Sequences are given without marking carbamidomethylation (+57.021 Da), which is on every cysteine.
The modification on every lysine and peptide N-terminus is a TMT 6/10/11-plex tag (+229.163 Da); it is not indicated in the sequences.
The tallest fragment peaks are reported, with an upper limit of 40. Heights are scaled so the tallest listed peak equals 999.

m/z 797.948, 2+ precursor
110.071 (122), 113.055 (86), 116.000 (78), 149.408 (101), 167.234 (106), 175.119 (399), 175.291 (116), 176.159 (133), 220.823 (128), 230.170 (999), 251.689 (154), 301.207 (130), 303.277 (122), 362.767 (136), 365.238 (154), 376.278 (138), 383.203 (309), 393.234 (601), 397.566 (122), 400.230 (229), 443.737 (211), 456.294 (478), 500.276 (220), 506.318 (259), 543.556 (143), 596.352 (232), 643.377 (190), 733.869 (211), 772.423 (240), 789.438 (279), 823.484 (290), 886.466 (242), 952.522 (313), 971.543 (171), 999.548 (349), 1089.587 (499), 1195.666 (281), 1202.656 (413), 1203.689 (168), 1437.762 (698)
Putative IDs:
1) YLHENLPVPQR - very strong
Modifications: only the fixed ones
Order not fixed by the main ion series: P7-V8, P9-Q10
Identified fragments:
110.071 122 Imm-H
113.055 86 unknown
116.000 78 unknown
149.408 101 unknown
167.234 106 unknown
175.119 399 y1
175.291 116 unknown
176.159 133 unknown
220.823 128 unknown
230.170 999 cleaved tag
251.689 154 unknown
301.207 130 unknown
303.277 122 unknown
362.767 136 unknown
365.238 154 a1
376.278 138 unknown
383.203 309 y3-NH3
393.234 601 b1
397.566 122 unknown
400.230 229 y3
443.737 211 b5++
456.294 478 unknown
500.276 220 b6++
506.318 259 b2
543.556 143 unknown
596.352 232 y5
643.377 190 b3
733.869 211 unknown
772.423 240 b4
789.438 279 prec-NH3++
823.484 290 y7
886.466 242 b5
952.522 313 y8
971.543 171 unknown
999.548 349 b6
1089.587 499 y9
1195.666 281 b8
1202.656 413 y10
1203.689 168 unknown
1437.762 698 unknown

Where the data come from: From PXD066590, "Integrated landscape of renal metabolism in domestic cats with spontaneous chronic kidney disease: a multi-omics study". The sample was prepared from Felis catus. The digesting enzyme was trypsin. The peptides were measured on Orbitrap Fusion Lumos.